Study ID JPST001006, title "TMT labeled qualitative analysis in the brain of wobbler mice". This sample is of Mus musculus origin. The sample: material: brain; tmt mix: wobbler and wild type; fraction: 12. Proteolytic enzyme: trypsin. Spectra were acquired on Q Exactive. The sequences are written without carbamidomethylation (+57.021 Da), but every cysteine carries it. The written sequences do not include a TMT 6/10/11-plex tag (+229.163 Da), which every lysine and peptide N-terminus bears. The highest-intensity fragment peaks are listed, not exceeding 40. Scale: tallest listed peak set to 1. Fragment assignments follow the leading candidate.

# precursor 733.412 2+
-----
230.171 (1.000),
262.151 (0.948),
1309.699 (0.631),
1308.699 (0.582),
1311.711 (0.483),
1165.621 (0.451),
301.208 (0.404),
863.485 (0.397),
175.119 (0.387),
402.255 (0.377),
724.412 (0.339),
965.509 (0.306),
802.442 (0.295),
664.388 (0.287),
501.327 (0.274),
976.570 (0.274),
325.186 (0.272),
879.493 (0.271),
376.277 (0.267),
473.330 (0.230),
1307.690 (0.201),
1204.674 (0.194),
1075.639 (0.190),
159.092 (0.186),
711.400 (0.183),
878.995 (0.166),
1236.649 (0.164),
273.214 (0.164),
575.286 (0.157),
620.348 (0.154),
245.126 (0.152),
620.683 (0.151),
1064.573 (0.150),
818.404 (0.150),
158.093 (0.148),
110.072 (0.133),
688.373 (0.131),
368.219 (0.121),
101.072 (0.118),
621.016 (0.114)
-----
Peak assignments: imm(Q) = 101.072, y1-17 = 158.093, y1 = 175.119, intact tag = 230.171, y2-17 = 245.126, y2 = 262.151, a1 = 273.214, b1 = 301.208, b2 = 402.255, a3 = 473.330, b3 = 501.327, b4 = 664.388, p-18^2+ = 724.412, y7 = 802.442, b6 = 863.485, y8 = 965.509, b7 = 976.570, y9 = 1064.573, b8 = 1075.639, y10 = 1165.621, b9 = 1204.674
Ranking:
  ATVYAQLVESR, high
Elemental formula: C62[13C]4H109N16[15N]O20
Theoretical neutral mass: 1464.8139 Da
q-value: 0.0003
Protein match: Protein arginine N-methyltransferase 7 (Prmt7, Q922X9)
Protein positions: 178-188
Species: Mus musculus